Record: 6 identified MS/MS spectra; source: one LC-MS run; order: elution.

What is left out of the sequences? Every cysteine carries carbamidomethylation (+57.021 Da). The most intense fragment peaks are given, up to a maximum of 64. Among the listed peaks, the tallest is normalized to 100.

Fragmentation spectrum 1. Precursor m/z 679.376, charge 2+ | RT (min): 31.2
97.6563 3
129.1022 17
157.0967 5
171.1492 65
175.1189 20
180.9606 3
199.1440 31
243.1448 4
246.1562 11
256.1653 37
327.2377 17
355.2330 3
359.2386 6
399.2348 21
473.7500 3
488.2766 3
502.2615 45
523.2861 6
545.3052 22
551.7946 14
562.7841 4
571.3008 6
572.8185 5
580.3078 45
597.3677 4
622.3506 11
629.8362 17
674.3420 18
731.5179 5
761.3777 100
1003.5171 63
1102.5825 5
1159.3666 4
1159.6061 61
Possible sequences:
#1 VVGVK[+114.0429]SEGEIAR (confidence 0.99)
Residues whose order the peaks leave open: none
Peak annotations:
- 129.10: internal VG-CO
- 157.10: internal VG
- 171.15: a(2)+
- 175.12: y(1)+
- 199.14: b(2)+
- 246.16: y(2)+
- 256.17: b(3)+
- 327.24: a(4)+
- 355.23: b(4)+
- 359.24: y(3)+
- 399.23: internal GVK[+114.0429]
- 488.28: y(4)+
- 502.26: y(8)++
- 545.31: y(5)+
- 551.79: y(9)++
- 571.30: y(10)-H2O++
- 580.31: y(10)++
- 597.37: b(5)+
- 629.84: y(11)++
- 674.34: y(6)+
- 761.38: y(7)+
- 1003.52: y(8)+
- 1102.58: y(9)+
- 1159.61: y(10)+

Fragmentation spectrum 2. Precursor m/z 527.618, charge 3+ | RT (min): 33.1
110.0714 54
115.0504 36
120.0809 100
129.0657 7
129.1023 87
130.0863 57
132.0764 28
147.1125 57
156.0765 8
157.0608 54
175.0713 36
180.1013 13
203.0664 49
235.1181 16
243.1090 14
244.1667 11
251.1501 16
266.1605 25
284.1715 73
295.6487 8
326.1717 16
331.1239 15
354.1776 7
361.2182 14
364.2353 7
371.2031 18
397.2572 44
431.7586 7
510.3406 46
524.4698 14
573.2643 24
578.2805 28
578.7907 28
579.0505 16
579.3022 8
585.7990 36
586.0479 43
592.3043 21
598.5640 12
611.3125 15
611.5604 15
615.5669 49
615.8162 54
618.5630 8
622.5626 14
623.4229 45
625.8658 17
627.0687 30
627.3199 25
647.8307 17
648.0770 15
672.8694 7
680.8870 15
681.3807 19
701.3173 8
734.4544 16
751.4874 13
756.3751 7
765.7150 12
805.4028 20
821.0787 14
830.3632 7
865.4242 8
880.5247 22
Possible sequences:
#1 SDQK[+114.0429]QEQLLLHK (confidence 0.99)
Residues whose order the peaks leave open: S1-D2
Peak annotations:
- 110.07: imm. H
- 129.10: y(1)-H2O+
- 130.09: y(1)-NH3+
- 147.11: y(1)+
- 175.07: a(2)+
- 203.07: b(2)+
- 266.16: y(2)-H2O+
- 284.17: y(2)+
- 331.12: b(3)+
- 364.24: internal LLH
- 397.26: y(3)+
- 431.76: y(7)-H2O++
- 510.34: y(4)+
- 573.26: b(4)+
- 623.42: y(5)+
- 625.87: y(9)++
- 680.89: y(10)-H2O++
- 681.38: y(10)-NH3++
- 701.32: b(5)+
- 734.45: y(6)-NH3+
- 751.49: y(6)+
- 830.36: b(6)+
- 880.52: y(7)+

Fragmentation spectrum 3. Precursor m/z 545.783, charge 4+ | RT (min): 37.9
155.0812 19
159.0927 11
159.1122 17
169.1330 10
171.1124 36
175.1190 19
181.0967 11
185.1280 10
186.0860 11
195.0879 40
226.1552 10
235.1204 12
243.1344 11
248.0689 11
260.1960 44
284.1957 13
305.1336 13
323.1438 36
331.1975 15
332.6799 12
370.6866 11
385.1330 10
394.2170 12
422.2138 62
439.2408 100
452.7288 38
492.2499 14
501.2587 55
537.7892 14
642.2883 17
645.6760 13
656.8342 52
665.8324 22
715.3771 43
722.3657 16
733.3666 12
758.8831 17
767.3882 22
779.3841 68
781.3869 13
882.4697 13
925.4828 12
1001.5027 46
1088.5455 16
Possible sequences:
#1 HGQVK[+114.0429]SVELSPHTDYQLK (confidence 0.99)
Residues whose order the peaks leave open: H1-G2, E8-L9, T13-Q16, L17-K18
Peak annotations:
- 186.09: internal GQ
- 195.09: b(2)+
- 235.12: internal PH
- 243.13: internal EL
- 260.20: y(2)+
- 305.13: b(3)-H2O+
- 323.14: b(3)+
- 332.68: b(5)++
- 394.22: a(4)+
- 422.21: b(4)+
- 452.73: y(7)++
- 492.25: y(8)-H2O++
- 501.26: y(8)++
- 537.79: b(9)-H2O++
- 656.83: y(11)-H2O++
- 665.83: y(11)++
- 715.38: y(12)++
- 733.37: b(6)-H2O+
- 758.88: y(13)++
- 767.39: y(6)+
- 1001.50: y(8)+
- 1088.55: y(9)+

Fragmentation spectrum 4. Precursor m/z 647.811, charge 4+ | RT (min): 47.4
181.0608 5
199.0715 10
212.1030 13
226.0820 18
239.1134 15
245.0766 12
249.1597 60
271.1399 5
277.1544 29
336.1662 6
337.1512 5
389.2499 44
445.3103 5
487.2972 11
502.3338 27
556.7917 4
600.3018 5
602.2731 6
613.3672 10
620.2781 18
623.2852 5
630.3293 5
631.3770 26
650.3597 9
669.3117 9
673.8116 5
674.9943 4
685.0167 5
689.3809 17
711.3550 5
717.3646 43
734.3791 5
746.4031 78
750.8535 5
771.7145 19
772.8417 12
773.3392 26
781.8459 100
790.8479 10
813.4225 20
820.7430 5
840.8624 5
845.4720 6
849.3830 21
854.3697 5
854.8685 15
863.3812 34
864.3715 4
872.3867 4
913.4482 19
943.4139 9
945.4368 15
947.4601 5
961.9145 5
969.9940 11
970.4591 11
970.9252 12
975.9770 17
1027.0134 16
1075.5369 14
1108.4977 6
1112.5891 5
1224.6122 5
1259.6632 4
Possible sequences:
#1 ENGVTHPIDYHTTDYVDEIK[+114.0429]K (confidence 0.90)
Residues whose order the peaks leave open: E1-H6, P7-T12, T13-D14, K20-K21
Peak annotations:
- 226.08: b(2)-H2O+
- 239.11: internal TH
- 245.08: internal DE
- 271.14: internal NGV
- 336.17: internal THP
- 389.25: y(2)+
- 502.33: y(3)+
- 600.30: internal DEIK[+114.0429]
- 613.37: y(4)-H2O+
- 620.28: b(6)-H2O+
- 623.29: b(11)-H2O++
- 631.38: y(4)+
- 673.81: b(12)-H2O++
- 746.40: y(5)+
- 781.85: b(14)-H2O++
- 790.85: b(14)++
- 845.47: y(6)+
- 863.38: b(15)-H2O++
- 872.39: b(15)++
- 945.44: b(9)-H2O+
- 970.93: b(17)-NH3++
- 975.98: y(15)++
- 1108.50: b(10)-H2O+
- 1224.61: y(9)+

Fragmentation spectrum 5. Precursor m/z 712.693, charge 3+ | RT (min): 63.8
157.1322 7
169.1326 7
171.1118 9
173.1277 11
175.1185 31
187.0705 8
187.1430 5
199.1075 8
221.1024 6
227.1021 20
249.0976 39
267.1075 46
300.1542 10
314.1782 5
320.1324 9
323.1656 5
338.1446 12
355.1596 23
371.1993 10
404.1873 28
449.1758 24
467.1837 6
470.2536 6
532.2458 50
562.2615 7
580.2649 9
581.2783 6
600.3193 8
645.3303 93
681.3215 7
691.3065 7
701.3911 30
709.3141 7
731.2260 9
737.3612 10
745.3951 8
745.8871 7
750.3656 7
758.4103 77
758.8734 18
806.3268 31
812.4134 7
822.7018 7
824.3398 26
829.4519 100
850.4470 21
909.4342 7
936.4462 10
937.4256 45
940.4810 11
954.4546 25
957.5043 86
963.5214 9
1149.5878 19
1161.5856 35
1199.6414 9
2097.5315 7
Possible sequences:
#1 EHAELEDLK[+114.0429]QALLQNDR (confidence 0.99)
Residues whose order the peaks leave open: E1-H2, N15-D16
Peak annotations:
- 175.12: y(1)+
- 249.10: b(2)-H2O+
- 267.11: b(2)+
- 320.13: b(3)-H2O+
- 323.17: y(5)++
- 338.14: b(3)+
- 355.16: b(6)++
- 371.20: y(6)-NH3++
- 404.19: y(3)+
- 449.18: b(4)-H2O+
- 467.18: b(4)+
- 470.25: y(8)-H2O++
- 532.25: y(4)+
- 562.26: b(5)-H2O+
- 580.26: b(5)+
- 581.28: b(9)-H2O++
- 600.32: y(9)++
- 645.33: y(5)+
- 681.32: b(11)-NH3++
- 691.31: b(6)-H2O+
- 709.31: b(6)+
- 737.36: b(12)-H2O++
- 758.41: y(6)+
- 806.33: b(7)-H2O+
- 812.41: y(7)-NH3+
- 824.34: b(7)+
- 829.45: y(7)+
- 937.43: b(8)+
- 940.48: y(8)-NH3+
- 957.50: y(8)+
- 1199.64: y(9)+

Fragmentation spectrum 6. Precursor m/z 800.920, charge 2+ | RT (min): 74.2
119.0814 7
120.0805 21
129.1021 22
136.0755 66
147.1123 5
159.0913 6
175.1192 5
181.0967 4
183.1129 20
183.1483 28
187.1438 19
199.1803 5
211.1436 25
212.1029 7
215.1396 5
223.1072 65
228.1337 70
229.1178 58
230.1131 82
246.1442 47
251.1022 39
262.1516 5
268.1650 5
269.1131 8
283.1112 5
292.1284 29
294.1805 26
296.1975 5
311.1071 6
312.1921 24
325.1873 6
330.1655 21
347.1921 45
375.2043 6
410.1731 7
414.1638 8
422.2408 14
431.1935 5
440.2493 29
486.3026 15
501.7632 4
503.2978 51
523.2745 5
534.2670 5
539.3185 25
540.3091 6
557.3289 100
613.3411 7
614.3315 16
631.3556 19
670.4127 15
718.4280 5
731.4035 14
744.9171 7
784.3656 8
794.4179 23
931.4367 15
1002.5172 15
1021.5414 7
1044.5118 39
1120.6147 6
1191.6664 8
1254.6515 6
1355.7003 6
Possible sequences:
#1 SYYQK[+114.0429]FLPLTQV (confidence 0.99)
Residues whose order the peaks leave open: S1-Y2, Q4-K5, P8-L9, Q11-V12
Peak annotations:
- 120.08: imm. F
- 136.08: imm. Y
- 183.15: internal LP-CO
- 187.14: internal LT-CO
- 211.14: internal LP
- 212.10: internal TQ-H2O
- 215.14: internal LT
- 223.11: a(2)+
- 228.13: y(2)-H2O+
- 229.12: y(2)-NH3+
- 230.11: internal TQ
- 246.14: y(2)+
- 251.10: b(2)+
- 292.13: internal YQ
- 294.18: internal PLT-H2O
- 312.19: internal PLT
- 330.17: y(3)-NH3+
- 347.19: y(3)+
- 414.16: b(3)+
- 440.25: internal PLTQ
- 503.30: internal K[+114.0429]FL
- 534.27: internal YQK[+114.0429]
- 539.32: y(5)-H2O+
- 557.33: y(5)+
- 631.36: internal QK[+114.0429]FL
- 670.41: y(6)+
- 784.37: b(5)+
- 931.44: b(6)+
- 1044.51: b(7)+
- 1254.65: b(9)+
- 1355.70: b(10)+

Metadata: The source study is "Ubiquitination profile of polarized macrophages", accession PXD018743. The sample under study is from Mus musculus. Digestion of the proteins employed trypsin. Setup: Q Exactive, HCD.